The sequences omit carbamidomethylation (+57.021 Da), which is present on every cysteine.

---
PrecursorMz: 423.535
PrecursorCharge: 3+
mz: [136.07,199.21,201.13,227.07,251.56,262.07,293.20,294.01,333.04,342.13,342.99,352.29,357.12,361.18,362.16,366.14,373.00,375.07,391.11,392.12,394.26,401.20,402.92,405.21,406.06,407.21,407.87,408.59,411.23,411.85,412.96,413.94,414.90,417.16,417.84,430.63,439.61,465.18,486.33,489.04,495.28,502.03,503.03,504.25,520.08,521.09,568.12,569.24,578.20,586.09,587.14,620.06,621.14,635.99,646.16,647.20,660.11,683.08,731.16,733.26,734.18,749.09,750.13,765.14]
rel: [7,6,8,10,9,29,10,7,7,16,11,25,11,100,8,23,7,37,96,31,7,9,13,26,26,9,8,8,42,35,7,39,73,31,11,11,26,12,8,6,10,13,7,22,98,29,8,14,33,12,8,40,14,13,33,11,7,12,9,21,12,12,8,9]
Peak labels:
y2: 262.07
y3: 391.11
y4: 520.08
y5: 683.08
y5(2+): 342.13
y9(2+): 578.20
b5: 586.09
b6(2+): 375.07
b7(2+): 439.61
b8(2+): 504.25
y3-18: 373.00
y5-18(2+): 333.04
prec-18(3+): 417.84
imm Y: 136.07
y3+i: 392.12
y4+i: 521.09
Candidate: LFHSTYEESR
How sure: 99%
Modifications: none
Calculated monoisotopic mass: 1267.5833 Da
Backbone bonds with an ion: 5 of 9
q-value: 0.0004
Source protein: Transaldolase (KP509_30G056600, A0A8T2R3M2)
Organism: Ceratopteris richardii
Order not fixed by the main ion series: F2-T5, S9-R10

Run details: The material is from Ceratopteris richardii. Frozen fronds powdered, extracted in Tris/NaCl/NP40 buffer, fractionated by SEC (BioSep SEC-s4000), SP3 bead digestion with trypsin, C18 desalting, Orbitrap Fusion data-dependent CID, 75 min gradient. The sample: run type: fraction series; material: frond extract; extract: native extract, size exclusion chromatography. Protein digestion was performed with trypsin. Run on Orbitrap Fusion. Expect fragment mass errors of up to 0.5 m/z.